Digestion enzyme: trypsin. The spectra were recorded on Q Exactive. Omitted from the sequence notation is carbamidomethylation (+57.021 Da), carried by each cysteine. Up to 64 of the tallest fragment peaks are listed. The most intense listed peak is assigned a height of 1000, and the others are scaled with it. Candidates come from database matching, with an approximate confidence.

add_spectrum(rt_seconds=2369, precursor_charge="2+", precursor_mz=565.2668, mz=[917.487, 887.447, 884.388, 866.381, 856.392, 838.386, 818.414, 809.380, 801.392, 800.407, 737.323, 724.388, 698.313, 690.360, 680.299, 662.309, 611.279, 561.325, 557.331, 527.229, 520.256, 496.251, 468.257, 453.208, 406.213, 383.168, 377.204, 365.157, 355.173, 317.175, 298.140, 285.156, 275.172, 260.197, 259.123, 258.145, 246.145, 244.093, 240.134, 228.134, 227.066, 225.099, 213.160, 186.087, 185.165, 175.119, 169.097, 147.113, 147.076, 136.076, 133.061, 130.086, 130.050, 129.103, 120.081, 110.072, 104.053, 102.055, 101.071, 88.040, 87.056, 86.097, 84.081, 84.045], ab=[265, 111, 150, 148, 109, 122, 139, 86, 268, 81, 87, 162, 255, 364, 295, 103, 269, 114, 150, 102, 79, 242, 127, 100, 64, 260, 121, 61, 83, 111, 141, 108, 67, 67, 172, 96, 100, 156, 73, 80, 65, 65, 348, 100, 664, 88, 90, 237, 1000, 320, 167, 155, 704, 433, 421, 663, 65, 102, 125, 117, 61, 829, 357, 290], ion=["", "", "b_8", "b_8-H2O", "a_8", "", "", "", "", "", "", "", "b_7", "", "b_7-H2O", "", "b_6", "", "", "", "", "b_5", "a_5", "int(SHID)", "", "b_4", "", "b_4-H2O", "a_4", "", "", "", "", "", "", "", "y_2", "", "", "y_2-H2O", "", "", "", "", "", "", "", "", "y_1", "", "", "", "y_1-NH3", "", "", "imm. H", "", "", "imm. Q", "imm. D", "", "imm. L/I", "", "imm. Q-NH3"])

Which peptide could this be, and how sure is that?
{"SASHIDSWVQ": "confident"}

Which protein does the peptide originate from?
Flavodoxin (FUT82_06030, A0A0B7GVF8, Treponema phagedenis), residues 147 to 156.

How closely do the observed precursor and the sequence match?
theoretical_mz=565.2673; error=-0.8 ppm.